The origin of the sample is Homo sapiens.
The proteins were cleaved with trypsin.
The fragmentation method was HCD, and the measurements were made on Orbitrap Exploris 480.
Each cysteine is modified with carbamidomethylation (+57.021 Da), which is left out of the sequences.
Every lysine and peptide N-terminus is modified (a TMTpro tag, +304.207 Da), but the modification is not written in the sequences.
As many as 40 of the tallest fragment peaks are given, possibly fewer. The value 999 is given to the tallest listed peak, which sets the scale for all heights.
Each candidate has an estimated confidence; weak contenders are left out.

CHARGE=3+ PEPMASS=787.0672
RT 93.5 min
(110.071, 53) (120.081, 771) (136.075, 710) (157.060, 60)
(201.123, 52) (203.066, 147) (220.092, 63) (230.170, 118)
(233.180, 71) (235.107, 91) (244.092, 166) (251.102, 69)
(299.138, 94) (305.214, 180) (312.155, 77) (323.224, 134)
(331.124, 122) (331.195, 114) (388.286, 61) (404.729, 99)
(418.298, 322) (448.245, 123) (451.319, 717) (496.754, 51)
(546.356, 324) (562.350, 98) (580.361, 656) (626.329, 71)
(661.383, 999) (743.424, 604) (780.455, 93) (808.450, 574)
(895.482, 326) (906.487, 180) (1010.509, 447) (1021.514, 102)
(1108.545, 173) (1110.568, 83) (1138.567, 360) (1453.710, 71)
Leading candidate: LQDFSDQLSDYYEK
Estimated confidence: secure, 99%
Modifications: only the fixed ones | Share of listed intensity explained: 87% | Species: Homo sapiens | Measured neutral mass: 2358.180 Da | Residues whose order the peaks leave open: none
Peak labels: 120.081 (imm. F), 136.075 (imm. Y), 201.123 (internal LS), 203.066 (internal SD), 235.107 (internal FS), 244.092 (internal QD), 305.214 (intact tag), 331.124 (internal SDQ), 418.298 (b1), 451.319 (y1), 546.356 (b2), 562.350 (y2-H2O), 580.361 (y2), 661.383 (b3), 743.424 (y3), 780.455 (a4), 808.450 (b4), 895.482 (b5), 906.487 (y4), 1010.509 (b6), 1021.514 (y5), 1108.545 (y6), 1110.568 (a7), 1138.567 (b7), 1453.710 (b10)